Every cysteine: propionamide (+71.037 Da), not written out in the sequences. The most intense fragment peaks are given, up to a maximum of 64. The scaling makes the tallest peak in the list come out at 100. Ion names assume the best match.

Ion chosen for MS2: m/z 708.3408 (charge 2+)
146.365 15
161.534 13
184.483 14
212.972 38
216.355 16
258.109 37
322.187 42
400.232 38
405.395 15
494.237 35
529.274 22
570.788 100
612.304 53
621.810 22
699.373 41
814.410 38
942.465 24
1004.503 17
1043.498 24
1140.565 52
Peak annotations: {"y4": 400.232, "y5": 529.274, "y7": 699.373, "y8": 814.410, "y9": 942.465, "y10": 1043.498, "y11": 1140.565, "y11^2": 570.788, "y12-H2O^2": 612.304, "b3-H2O": 258.109}
Potential peptides:
* SSTPTQDGLEGPAR	almost certain, 99%
PTMs: none
Elemental formula: C57H94N18O24
Calculated monoisotopic mass: 1414.6688 Da
Precursor mass error: -1.3 ppm
Bonds covered: 7 of 13
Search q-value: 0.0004
Protein match: Peptide deformylase (PDF, F1N5S7)
Location: 32-45
Residues whose order the peaks leave open: S1-T3, G8-L9, G11-R14

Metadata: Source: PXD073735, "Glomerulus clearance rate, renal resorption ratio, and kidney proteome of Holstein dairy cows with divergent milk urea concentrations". Derived from Bos taurus. Conditions of this sample: strain: German Holstein; material: kidney cortex and medulla; medium: total mixed ration, 15% crude protein. Digested with trypsin. The measurements were made on Q Exactive HF.